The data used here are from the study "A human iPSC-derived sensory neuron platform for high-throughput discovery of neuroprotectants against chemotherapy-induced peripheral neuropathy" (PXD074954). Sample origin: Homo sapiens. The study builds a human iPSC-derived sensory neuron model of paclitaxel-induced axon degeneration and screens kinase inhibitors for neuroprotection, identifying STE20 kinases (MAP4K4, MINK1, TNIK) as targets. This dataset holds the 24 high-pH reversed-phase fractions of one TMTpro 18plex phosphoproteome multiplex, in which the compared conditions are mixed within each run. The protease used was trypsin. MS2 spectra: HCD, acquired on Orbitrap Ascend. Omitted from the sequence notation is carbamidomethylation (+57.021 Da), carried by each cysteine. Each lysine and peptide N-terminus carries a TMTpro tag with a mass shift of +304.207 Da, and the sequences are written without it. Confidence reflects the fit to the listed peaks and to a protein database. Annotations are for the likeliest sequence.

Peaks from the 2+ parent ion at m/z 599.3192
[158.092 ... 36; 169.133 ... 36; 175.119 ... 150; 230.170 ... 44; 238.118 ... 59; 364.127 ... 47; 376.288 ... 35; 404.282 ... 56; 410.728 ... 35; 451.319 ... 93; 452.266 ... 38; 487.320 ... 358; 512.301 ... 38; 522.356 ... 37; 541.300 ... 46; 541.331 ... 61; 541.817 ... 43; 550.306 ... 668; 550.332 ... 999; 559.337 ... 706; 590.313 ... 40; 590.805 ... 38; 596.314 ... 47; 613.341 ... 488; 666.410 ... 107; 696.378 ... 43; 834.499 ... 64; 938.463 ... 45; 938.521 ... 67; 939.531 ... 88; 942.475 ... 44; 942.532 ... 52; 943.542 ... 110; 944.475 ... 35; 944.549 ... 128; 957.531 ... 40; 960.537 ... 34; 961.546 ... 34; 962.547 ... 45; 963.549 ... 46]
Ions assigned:
m/z 175.119: y1 +R
m/z 613.341: y5
m/z 404.282: b1 +V
m/z 158.092: y1-17
m/z 596.314: y5-17
m/z 696.378: y6-98
m/z 487.320: b2-98
m/z 376.288: a1
m/z 550.332: precursor-98^2+
m/z 590.313: precursor-18^2+
m/z 590.805: precursor-17^2+
Top hit: VT(ph)PNLNR, probability 95%
Precursor mass error: -0.1 ppm; Matched intensity: 44%; Protein: Zinc finger and BTB domain-containing protein 37 (ZBTB37, Q5TC79); Position in protein: 155-161; Protein's organism: Homo sapiens; Observed mass: 1196.624 Da